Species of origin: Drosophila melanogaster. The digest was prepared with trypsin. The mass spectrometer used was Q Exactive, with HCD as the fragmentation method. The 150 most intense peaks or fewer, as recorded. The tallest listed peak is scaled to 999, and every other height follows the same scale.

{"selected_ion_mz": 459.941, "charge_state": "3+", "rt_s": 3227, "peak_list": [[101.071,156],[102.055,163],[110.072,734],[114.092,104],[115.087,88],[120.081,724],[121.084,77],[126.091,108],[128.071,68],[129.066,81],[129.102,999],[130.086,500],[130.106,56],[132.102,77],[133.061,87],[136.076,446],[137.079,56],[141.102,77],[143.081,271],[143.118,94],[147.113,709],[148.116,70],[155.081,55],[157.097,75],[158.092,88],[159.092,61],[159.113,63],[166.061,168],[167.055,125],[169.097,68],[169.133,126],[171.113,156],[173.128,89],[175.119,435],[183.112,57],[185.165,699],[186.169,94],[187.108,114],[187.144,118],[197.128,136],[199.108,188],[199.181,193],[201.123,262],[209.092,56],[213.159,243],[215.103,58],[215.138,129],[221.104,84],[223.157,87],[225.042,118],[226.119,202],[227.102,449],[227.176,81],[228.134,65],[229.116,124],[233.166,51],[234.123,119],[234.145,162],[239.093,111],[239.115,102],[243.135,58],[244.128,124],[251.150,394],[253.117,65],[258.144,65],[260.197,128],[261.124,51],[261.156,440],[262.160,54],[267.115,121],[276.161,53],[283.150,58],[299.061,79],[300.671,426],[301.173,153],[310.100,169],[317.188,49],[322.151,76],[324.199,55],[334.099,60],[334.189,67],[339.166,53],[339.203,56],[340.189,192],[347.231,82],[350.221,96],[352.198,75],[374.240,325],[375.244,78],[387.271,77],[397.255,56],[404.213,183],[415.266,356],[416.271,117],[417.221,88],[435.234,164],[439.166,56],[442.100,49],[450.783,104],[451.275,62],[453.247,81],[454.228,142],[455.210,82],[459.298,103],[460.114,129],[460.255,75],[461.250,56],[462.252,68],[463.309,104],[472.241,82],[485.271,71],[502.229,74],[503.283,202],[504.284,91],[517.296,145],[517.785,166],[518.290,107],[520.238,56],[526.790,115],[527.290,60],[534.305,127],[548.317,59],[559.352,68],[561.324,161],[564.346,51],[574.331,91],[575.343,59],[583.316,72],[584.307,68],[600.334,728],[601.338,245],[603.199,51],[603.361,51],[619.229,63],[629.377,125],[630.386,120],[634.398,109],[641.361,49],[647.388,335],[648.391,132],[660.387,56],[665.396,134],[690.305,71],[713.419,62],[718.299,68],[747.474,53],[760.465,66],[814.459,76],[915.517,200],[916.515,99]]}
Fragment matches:
- 147.113: y1 +K
- 261.156: y2 +N
- 374.240: y3 +L
- 503.283: y4 +E
- 600.334: y5 +P
- 300.671: y5 2+
- 713.419: y6 +L
- 814.459: y7 +T
- 915.517: y8 +T
- 526.790: y9 2+ +H
- 213.159: b2 +LV
- 564.346: b5 +IHT
- 665.396: b6 +T
- 129.102: y1-H2O
- 130.086: y1-NH3
- 244.128: y2-NH3
- 485.271: y4-H2O
- 517.785: y9-H2O 2+
- 574.331: y10-H2O 2+
- 647.388: b6-H2O
- 324.199: b6-H2O 2+
- 760.465: b7-H2O
- 185.165: a2
- 334.189: int. IHT-H2O
- 340.189: int. LPE
- 350.221: int. VIH
- 352.198: int. IHT
- 453.247: int. IHTT
- 454.228: int. PELN
- 102.055: imm E
- 110.072: imm H
- 130.106: y1-H2O iso1
- 148.116: y1 iso1
- 186.169: a2 iso1
- 262.160: y2 iso1
- 301.173: y5 2+ iso1
- 375.244: y3 iso1
- 504.284: y4 iso1
- 518.290: y9-H2O 2+ iso1
- 527.290: y9 2+ iso1
- 601.338: y5 iso1
- 648.391: b6-H2O iso1
- 916.515: y8 iso1
Interpretation: LVIHTTLPELNK 99%
Calculated monoisotopic mass: 1376.8028 Da; Bond coverage: 10 of 11; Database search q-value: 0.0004; Precursor neutral mass: 1376.801 Da; Termini: one end was not made by the enzyme